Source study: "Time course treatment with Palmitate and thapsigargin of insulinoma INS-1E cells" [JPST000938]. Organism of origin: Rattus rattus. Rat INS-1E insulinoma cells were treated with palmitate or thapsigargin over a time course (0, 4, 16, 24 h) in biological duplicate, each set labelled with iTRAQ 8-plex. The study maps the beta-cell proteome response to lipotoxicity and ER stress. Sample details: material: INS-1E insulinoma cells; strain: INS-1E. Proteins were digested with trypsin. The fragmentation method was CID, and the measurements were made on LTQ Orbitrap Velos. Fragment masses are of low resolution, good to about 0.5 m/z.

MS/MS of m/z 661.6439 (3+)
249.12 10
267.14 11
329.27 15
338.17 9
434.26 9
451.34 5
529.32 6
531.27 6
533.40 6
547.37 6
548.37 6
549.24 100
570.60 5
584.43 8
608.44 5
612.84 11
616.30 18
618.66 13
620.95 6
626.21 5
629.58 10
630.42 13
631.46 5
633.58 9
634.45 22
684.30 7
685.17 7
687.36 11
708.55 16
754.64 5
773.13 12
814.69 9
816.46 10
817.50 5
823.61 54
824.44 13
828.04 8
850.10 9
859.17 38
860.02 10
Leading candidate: (+42.01)-SHATETARDGVEASAEGPR
Probability correct: 99%
Not ruled out: -
Modified residues: acetylation on the N-terminus | Calculated mass: 1981.9090 Da | Precursor error: +0.5 ppm | Matched intensity: 68% | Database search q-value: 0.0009 | Neutral mass: 1981.910 Da | Stretches of unproven order: T6-V11, A15-E16, G17-R19
Fragment annotation:
y(16)(3+) 549.24
y(16)(2+) 823.61
y(17)(2+) 859.17
y(6) 616.30
y(14)(2+) 708.55
y(3) 329.27
y(18)(3+) 618.66
y(15)(2+) 773.13
y(7) 687.36
b(2) 267.14
y(8) 816.46
b(2)-H2O 249.12
b(3) 338.17
y(17)-H2O(2+) 850.10
b(11)(2+) 584.43
b(16)(2+) 828.04
b(13)(2+) 684.30
y(5) 529.32
y(8) M+1 817.50